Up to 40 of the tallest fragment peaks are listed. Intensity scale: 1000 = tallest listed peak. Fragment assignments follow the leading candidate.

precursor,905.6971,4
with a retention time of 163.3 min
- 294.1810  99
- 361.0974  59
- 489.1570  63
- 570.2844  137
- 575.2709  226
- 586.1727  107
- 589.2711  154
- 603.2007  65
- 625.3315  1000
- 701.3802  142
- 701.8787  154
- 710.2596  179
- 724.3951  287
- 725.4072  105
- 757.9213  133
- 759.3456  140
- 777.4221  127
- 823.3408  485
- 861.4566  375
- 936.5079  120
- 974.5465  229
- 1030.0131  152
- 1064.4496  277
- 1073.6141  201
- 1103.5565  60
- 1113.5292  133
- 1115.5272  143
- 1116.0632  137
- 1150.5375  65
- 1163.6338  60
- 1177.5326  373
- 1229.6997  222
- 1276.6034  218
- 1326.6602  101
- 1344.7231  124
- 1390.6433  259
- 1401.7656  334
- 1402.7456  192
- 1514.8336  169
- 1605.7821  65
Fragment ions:
625.3315,y5
823.3408,b6
861.4566,y7
1177.5326,b10
724.3951,y6
1064.4496,b9
1390.6433,b12
974.5465,y8
1229.6997,y11
1276.6034,b11
1073.6141,y9
710.2596,b5
1514.8336,y14
589.2711,b10^2+
701.8787,y13^2+ iso1
701.3802,y13^2+
759.3456,b6-CH4SO
757.9213,y14^2+
1113.5292,b10-CH4SO
1344.7231,y12
294.1810,y2
603.2007,int(PNC[Methylthio]QN)
489.1570,int(PNC[Methylthio]Q)
361.0974,int(PNC[Methylthio])
Likeliest peptide: YDFHM[Oxidation]LPSGLVNPNC[Methylthio]QNLLGN[Deamidated]GVVIHVPSFFK (prob. 95%)
Modified residues: oxidation on M5, methylthio (MMTS) blocking on C15 and deamidation on N21 | Chemical formula: C165H247N41O45S3 | Calculated monoisotopic mass: 3618.7462 Da | Mass error: +3.6 ppm | Matched intensity: 72% | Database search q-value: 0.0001 | Taxon: Saccharomyces cerevisiae | Measured neutral mass: 3618.759 Da

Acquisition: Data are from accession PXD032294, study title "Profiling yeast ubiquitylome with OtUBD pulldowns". Sample source (organism): Saccharomyces cerevisiae. The sample: material: whole cell lysate, affinity pulldown eluate; medium: YPD; time: mid-exponential phase. For digestion, trypsin was used. MS instrument: Q Exactive.